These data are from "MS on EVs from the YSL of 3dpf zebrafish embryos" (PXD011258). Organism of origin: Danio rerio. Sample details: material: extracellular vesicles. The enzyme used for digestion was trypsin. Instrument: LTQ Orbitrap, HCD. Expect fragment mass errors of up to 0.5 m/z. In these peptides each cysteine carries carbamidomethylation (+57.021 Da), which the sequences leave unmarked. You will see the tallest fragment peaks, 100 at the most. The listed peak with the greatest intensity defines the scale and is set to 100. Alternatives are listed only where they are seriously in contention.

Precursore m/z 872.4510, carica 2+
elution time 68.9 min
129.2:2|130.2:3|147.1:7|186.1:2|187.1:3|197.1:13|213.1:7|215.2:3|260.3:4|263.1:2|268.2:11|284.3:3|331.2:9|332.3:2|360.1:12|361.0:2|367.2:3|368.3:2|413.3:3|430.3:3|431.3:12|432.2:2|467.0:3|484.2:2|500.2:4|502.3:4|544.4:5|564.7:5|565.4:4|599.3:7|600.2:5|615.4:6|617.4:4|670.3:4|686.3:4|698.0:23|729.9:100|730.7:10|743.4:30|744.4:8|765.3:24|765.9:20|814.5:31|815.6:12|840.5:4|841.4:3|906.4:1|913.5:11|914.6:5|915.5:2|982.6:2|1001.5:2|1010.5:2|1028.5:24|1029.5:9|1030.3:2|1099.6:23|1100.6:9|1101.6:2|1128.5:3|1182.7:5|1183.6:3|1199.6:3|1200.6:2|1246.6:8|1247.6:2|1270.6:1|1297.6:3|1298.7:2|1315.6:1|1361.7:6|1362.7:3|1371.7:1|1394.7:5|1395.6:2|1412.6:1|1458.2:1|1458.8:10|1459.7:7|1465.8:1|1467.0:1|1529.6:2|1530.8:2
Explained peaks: 147.1 y(1), 260.3 y(2), 331.2 y(3), 430.3 y(4), 544.4 y(5), 615.4 y(6), 686.3 y(7), 743.4 y(8), 814.5 y(9), 913.5 y(10), 1028.5 y(11), 1099.6 y(12), 1246.6 y(13), 1361.7 y(14), 1458.8 y(15), 729.9 y(15)++, 765.3 y(16)++, 215.2 b(2), 1001.5 b(10), 129.2 y(1)-H2O, 130.2 y(1)-NH3, 413.3 y(4)-NH3, 1010.5 y(11)-H2O, 197.1 b(2)-H2O, 268.2 b(3)-H2O, 1182.7 b(13)-H2O, 1297.6 b(14)-NH3, 187.1 a(2), 617.4 a(6), 744.4 y(8) iso1, 815.6 y(9) iso1, 914.6 y(10) iso1, 1029.5 y(11) iso1, 1100.6 y(12) iso1, 1183.6 b(13)-H2O iso1, 1247.6 y(13) iso1, 1298.7 b(14)-NH3 iso1, 1362.7 y(14) iso1, 1459.7 y(15) iso1
Best hit: ITAPDM(+15.99)AS(+27.99)VAGAANVAIK (0.90)
Modified residues: oxidation on M6 and formylation on S8 | Chemical formula: C74H126N20O26S | Matched intensity: 70% | Cleavages seen: 16 of 17 | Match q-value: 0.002 | Residues whose order the peaks leave open: I1-T2